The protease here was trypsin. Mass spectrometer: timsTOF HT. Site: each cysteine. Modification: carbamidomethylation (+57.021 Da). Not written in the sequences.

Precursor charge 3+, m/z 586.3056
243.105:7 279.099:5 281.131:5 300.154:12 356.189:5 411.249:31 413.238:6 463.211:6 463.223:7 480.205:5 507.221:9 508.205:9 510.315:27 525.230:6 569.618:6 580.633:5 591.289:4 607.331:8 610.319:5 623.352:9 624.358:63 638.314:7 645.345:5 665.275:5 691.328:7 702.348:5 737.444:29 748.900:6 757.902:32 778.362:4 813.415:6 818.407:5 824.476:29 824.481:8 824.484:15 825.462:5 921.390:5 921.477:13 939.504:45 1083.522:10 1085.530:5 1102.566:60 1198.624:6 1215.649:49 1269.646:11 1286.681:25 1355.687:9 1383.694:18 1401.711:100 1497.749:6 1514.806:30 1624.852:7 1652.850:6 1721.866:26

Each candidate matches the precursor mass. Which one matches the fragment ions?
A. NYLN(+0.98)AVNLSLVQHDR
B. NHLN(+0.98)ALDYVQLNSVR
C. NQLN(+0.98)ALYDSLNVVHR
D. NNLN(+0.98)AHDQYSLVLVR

Option C, NQLN(+0.98)ALYDSLNVVHR. Counting the matched b and y ions gives 0 for A, 0 for B, 15 for C and 0 for D.

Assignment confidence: highly likely
Fragment matches:
y12 1401.711
y5 624.358
y9 1102.566
y10 1215.649
y8 939.504
y13 2+ 757.902
y3 411.249
y13 1514.806
y6 737.444
y7 824.476
y4 510.315
y11 1286.681
y12-H2O 1383.694
int. LN(+0.98)A 300.154
y11-NH3 1269.646
y5-NH3 607.331
int. N(+0.98)ALY 463.223
y14-H2O 1624.852
b2 243.105
b6-NH3 638.314
b5-NH3 525.230
y13-H2O 2+ 748.900
y10-NH3 1198.624
y14-NH3 2+ 813.415
int. LN(+0.98)AL 413.238
p-NH3 3+ 580.633
b3 356.189
int. YD 279.099
b7 818.407
y9-NH3 1085.530